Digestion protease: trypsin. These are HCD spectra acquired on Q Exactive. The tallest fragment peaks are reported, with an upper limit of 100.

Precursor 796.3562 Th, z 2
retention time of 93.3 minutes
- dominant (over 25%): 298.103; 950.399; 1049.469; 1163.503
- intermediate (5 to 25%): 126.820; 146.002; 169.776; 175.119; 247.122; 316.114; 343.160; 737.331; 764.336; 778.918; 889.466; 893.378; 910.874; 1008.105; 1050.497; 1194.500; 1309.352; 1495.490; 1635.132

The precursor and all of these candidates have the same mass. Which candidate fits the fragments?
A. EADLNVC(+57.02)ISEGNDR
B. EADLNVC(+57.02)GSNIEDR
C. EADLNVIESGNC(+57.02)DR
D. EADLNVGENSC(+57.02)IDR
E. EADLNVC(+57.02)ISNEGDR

Choose D, EADLNVGENSC(+57.02)IDR.

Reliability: 99%
Peak assignments:
  175.119 y1
  764.336 y6
  893.378 y7
  950.399 y8
  1049.469 y9
  1163.503 y10
  316.114 b3
  298.103 b3-H2O
  343.160 internal DLN